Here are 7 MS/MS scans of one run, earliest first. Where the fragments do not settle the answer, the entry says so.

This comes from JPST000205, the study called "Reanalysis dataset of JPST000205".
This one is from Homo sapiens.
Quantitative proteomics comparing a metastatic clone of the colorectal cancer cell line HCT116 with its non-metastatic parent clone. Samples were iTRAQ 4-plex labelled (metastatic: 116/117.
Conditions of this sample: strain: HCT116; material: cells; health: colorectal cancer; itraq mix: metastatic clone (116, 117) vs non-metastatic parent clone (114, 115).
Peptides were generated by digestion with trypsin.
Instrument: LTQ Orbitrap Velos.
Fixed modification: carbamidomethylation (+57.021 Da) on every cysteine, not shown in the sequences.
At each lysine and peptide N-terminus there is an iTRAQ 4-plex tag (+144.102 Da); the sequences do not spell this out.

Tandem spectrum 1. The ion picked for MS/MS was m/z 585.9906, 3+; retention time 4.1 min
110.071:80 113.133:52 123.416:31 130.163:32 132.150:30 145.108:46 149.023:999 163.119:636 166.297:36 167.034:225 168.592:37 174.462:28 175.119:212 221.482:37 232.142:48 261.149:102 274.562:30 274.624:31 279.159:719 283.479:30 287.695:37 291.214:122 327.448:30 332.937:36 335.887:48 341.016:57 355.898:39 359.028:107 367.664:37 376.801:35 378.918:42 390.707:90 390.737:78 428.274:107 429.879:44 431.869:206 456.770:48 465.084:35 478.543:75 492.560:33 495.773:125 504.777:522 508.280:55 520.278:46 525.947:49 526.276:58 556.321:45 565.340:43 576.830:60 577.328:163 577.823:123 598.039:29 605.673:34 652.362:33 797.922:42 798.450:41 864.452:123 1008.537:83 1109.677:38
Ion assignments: none made
Sequence: no confident match

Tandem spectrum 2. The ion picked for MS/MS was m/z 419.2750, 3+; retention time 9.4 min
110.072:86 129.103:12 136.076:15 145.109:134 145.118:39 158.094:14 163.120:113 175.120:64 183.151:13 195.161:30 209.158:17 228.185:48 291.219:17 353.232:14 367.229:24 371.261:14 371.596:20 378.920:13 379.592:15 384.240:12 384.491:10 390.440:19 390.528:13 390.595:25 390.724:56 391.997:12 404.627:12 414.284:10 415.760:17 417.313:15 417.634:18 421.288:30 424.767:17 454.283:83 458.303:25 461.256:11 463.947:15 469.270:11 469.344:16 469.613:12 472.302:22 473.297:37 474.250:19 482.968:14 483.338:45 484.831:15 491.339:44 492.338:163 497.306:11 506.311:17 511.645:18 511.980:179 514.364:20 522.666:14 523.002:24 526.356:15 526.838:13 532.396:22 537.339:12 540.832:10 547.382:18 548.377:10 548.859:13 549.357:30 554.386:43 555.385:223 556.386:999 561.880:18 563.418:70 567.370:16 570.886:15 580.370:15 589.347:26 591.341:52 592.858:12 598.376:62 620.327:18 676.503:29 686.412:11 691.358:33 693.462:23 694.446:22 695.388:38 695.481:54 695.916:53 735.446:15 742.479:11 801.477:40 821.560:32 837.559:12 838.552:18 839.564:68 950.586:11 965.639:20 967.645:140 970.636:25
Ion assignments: none made
Sequence: no reliable match

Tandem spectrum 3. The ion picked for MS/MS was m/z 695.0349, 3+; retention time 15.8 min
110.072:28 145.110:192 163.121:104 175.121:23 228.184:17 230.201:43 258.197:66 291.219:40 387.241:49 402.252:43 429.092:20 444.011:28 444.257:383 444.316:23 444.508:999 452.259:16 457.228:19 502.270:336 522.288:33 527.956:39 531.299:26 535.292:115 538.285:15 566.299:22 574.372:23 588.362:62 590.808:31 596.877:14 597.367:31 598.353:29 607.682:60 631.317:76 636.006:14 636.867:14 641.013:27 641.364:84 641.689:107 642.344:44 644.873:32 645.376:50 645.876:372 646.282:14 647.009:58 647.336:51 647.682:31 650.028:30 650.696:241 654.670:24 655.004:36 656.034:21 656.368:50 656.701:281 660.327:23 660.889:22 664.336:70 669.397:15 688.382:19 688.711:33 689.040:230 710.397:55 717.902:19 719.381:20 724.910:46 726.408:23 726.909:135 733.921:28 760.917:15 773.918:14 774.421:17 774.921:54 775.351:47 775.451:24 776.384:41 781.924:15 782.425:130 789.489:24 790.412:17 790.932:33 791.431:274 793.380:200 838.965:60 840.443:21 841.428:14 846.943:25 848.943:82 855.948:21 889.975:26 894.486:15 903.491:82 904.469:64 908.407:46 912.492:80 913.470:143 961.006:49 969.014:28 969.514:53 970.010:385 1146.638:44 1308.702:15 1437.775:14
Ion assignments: none made
Sequence: no reliable match

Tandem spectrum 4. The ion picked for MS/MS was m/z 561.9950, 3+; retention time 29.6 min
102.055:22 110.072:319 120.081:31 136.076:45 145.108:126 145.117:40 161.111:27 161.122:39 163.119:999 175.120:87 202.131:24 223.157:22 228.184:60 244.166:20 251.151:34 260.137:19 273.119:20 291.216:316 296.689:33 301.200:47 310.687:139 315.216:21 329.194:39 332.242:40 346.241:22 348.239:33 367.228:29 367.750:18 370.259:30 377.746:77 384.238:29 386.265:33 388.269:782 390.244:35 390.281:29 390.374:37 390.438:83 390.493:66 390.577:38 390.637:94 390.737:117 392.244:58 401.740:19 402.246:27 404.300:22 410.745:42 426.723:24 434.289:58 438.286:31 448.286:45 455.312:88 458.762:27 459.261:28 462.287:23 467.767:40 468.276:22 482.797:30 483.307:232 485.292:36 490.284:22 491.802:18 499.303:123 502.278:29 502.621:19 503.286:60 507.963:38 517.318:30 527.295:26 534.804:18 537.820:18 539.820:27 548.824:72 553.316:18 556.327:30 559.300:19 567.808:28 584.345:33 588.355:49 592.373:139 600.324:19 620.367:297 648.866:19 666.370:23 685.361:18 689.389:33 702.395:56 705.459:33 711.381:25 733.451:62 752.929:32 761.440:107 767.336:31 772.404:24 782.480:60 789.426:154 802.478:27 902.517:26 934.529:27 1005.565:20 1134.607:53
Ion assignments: none made
Sequence: no confident match

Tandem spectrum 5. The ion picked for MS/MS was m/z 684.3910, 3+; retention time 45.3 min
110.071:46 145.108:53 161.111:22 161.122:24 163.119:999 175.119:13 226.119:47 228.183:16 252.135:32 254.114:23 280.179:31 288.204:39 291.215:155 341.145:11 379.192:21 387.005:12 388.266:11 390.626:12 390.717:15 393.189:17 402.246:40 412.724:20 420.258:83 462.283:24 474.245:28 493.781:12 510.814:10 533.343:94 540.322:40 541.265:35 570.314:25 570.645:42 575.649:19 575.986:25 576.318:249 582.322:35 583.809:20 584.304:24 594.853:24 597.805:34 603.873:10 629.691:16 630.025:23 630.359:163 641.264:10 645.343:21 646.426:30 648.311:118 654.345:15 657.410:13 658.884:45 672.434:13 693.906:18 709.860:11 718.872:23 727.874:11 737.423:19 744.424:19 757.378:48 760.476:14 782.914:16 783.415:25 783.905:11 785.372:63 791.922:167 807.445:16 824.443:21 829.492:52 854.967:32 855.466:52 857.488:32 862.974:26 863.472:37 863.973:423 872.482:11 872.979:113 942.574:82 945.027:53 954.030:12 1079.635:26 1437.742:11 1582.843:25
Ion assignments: none made
Sequence: no reliable match

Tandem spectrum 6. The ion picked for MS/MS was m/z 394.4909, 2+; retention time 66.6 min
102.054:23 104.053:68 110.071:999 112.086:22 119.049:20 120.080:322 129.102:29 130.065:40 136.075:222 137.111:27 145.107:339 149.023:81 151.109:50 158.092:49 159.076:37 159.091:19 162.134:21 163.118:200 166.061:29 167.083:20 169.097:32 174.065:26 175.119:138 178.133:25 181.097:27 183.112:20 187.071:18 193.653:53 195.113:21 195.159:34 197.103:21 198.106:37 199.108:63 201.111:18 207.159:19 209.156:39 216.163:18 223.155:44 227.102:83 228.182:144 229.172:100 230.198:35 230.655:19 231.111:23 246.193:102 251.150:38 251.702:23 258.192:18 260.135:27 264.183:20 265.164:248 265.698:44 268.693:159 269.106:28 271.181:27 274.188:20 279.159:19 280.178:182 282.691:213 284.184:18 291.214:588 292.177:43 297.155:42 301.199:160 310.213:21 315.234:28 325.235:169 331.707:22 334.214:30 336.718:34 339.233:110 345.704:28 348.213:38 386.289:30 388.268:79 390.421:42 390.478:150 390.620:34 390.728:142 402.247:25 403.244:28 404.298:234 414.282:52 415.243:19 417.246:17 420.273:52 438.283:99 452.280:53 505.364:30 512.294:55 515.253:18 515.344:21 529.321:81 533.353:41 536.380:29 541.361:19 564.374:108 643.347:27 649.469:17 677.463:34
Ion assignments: none made
Sequence: no peptide assigned

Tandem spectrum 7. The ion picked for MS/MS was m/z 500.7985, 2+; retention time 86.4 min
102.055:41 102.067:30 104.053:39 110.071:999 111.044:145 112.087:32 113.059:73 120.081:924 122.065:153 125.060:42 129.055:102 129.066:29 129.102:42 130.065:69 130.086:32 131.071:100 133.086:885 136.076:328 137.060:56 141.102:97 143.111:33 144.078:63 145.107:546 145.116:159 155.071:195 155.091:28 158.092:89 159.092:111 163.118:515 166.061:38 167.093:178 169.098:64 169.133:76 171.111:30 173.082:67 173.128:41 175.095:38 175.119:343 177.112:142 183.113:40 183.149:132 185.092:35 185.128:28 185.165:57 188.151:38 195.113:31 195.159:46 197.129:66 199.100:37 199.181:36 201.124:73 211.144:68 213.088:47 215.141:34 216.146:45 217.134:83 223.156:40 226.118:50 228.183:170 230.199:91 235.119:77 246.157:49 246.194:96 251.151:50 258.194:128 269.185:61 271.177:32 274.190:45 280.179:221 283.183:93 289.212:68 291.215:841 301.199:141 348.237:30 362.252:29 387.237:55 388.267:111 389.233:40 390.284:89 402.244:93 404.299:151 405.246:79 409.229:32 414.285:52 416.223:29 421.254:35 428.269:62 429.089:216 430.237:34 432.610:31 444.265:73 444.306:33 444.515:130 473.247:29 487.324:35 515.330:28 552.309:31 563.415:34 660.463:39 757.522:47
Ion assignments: none made
Sequence: no reliable match